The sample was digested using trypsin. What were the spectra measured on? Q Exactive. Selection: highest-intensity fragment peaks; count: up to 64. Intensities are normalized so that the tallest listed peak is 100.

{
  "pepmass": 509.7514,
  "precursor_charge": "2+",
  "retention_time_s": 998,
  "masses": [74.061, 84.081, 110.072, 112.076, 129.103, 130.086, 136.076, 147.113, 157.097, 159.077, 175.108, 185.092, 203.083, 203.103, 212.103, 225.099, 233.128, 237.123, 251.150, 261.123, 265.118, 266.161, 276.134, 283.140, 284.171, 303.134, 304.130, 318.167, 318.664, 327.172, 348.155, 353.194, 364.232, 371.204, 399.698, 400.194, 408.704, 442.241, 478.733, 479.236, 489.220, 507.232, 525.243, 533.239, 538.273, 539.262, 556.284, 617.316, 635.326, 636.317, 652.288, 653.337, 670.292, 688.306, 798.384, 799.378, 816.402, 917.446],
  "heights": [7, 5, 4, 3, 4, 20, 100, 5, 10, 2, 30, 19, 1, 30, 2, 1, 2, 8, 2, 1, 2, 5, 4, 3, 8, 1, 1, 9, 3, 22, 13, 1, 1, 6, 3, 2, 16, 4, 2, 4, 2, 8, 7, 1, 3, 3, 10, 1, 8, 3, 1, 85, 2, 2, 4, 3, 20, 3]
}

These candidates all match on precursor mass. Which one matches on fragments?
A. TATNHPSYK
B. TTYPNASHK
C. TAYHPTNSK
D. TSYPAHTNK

Option: B; peptide: TTYPNASHK. Counting the matched b and y ions gives 3 for A, 11 for B, 2 for C and 2 for D.

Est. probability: 99%
Labelled peaks: 147.113 = y1, 284.171 = y2, 371.204 = y3, 442.241 = y4, 556.284 = y5, 653.337 = y6, 327.172 = y6^2, 816.402 = y7, 408.704 = y7^2, 917.446 = y8, 203.103 = b2, 129.103 = y1-18, 130.086 = y1-17, 266.161 = y2-18, 353.194 = y3-18, 538.273 = y5-18, 539.262 = y5-17, 635.326 = y6-18, 318.167 = y6-18^2, 798.384 = y7-18, 799.378 = y7-17, 399.698 = y7-18^2, 400.194 = y7-17^2, 185.092 = b2-18, 348.155 = b3-18, 74.061 = a1, 175.108 = a2, 159.077 = AS internal, 212.103 = PN internal, 225.099 = SH internal, 233.128 = YP-28 internal, 237.123 = TY-28 internal, 261.123 = YP internal, 265.118 = TY internal, 283.140 = PNA internal, 507.232 = PNASH internal, 84.081 = immonium K-17, 110.072 = immonium H, 136.076 = immonium Y